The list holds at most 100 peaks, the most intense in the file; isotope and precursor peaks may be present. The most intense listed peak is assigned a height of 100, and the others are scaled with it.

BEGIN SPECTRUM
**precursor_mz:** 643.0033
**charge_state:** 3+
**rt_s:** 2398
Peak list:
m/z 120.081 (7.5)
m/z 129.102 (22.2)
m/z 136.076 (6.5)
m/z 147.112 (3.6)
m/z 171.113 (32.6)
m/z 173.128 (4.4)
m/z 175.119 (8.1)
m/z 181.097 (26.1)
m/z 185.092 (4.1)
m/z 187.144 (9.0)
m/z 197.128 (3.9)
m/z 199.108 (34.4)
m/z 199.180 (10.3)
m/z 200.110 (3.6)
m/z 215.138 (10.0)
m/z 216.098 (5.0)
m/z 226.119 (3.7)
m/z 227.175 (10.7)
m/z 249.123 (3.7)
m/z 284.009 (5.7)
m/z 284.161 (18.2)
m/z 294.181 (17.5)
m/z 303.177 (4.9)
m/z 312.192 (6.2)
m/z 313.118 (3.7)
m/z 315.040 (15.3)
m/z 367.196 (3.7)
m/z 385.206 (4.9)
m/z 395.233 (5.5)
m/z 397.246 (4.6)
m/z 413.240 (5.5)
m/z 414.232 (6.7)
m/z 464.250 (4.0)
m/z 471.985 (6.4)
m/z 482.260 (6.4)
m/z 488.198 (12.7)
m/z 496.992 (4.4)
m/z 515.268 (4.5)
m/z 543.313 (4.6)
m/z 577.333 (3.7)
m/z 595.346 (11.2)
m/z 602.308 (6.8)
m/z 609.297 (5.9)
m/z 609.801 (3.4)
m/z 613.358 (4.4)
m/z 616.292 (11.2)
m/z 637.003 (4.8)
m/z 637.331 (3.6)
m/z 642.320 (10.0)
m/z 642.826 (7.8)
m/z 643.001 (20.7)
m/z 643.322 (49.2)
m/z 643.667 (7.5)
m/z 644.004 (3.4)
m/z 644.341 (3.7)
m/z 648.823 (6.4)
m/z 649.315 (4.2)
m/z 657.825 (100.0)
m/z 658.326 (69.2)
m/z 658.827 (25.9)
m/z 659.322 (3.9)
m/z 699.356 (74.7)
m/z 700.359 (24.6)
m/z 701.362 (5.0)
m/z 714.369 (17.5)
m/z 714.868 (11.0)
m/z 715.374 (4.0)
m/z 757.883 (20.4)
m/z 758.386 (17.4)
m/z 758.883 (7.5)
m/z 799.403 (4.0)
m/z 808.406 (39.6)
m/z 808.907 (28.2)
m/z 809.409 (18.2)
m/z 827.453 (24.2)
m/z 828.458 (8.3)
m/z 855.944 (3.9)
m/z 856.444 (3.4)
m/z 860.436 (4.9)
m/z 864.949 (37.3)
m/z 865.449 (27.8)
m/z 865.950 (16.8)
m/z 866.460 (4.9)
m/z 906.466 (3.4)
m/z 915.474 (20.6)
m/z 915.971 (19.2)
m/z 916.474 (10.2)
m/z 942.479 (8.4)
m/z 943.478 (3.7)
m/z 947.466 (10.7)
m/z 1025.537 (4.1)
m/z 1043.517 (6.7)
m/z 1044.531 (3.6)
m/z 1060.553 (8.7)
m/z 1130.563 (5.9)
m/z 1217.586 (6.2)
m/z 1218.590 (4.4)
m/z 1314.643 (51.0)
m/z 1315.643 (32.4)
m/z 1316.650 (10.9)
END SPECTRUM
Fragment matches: 175.12 [y1+ +R]; 515.27 [y4+ +GPW]; 602.31 [y5+ +S]; 699.36 [y6+ +P]; 827.45 [y7+ +K]; 414.23 [y7++]; 942.48 [y8+ +D]; 1043.52 [y9+ +T]; 1130.56 [y10+ +S]; 1217.59 [y11+ +S]; 609.30 [y11++]; 1314.64 [y12+ +P]; 657.83 [y12++]; 714.37 [y13++ +L]; 757.88 [y14++ +S]; 808.41 [y15++ +T]; 864.95 [y16++ +L]; 915.47 [y17++ +T]; 199.11 [b2+ +PT]; 312.19 [b3+ +L]; 413.24 [b4+ +T]; 613.36 [b6+ +SL]; 648.82 [y12-H2O++]; 649.32 [y12-NH3++]; 799.40 [y15-H2O++]; 855.94 [y16-H2O++]; 906.47 [y17-H2O++]; 181.10 [b2-H2O+]; 294.18 [b3-H2O+]; 395.23 [b4-H2O+]; 482.26 [b5-H2O+]; 595.35 [b6-H2O+]; 171.11 [a2+]; 637.00 [parent-H2O+++]; 643.00 [parent+++]; 185.09 [int PS]; 187.14 [int TL-CO]; 197.13 [int TL-H2O]; 215.14 [int TL]; 385.21 [int SLPS]; 488.20 [int PSSTD]; 616.29 [int PSSTDK]; 200.11 [b2+ isotope]; 609.80 [y11++ isotope]; 658.33 [y12++ isotope]; 658.83 [y12++ 2nd isotope]; 700.36 [y6+ isotope]; 701.36 [y6+ 2nd isotope]; 714.87 [y13++ isotope]; 715.37 [y13++ 2nd isotope]; 758.39 [y14++ isotope]; 758.88 [y14++ 2nd isotope]; 808.91 [y15++ isotope]; 809.41 [y15++ 2nd isotope]; 828.46 [y7+ isotope]; 856.44 [y16-H2O++ isotope]; 865.45 [y16++ isotope]; 865.95 [y16++ 2nd isotope]; 915.97 [y17++ isotope]; 916.47 [y17++ 2nd isotope]; 943.48 [y8+ isotope]; 1218.59 [y11+ isotope]; 1315.64 [y12+ isotope]; 1316.65 [y12+ 2nd isotope]
Best hit: PTLTSLPSSTDKPSGPWR
Assignment confidence: 0.99
Other possibilities: none found
Molecular formula: C85H135N23O28
Calculated mass: 1925.9847 Da
Mass error: +1.8 ppm
Bonds covered: 15 of 17
Protein: Angiopoietin-related protein 2 (ANGPTL2, Q9UKU9)
Location: 259-276
Species: Homo sapiens
Precursor neutral mass: 1925.988 Da
Order taken from the database: G15-W17

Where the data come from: Origin (species): Homo sapiens. The technique used to fragment the peptides was HCD.